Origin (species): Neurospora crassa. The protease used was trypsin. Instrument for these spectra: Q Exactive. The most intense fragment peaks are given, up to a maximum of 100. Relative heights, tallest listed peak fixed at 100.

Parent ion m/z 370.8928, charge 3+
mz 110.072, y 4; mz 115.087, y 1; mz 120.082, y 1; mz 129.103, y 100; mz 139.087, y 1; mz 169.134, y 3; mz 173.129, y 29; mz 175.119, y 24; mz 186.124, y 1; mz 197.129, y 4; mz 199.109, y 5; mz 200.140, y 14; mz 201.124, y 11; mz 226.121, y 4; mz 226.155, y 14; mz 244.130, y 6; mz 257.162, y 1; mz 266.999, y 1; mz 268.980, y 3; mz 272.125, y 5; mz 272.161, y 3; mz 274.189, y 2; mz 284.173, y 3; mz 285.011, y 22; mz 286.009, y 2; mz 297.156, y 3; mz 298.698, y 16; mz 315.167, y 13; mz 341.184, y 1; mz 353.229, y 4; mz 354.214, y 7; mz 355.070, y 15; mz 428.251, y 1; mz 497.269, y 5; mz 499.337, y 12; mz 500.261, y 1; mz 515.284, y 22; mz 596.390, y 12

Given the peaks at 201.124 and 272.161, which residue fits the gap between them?
The step is 71.037; alanine (A) has residue mass 71.037 and matches it.

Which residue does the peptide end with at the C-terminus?
Arginine [R].

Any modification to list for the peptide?
No modifications to list.

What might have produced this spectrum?
SLAKDPKPVR
Match confidence: very high
Not ruled out: n/a

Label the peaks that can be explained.
173.13 a2
175.12 y1
186.12 y3++
201.12 b2
257.16 y2-NH3
272.16 b3
274.19 y2
298.70 y5++
315.17 int. AKD
341.18 int. KDP
353.23 y3-H2O
354.21 y3-NH3
428.25 int. LAKD
497.27 b5-H2O
499.34 y4
515.28 b5
596.39 y5

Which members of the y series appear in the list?
y1, y2, y3, y4 and y5.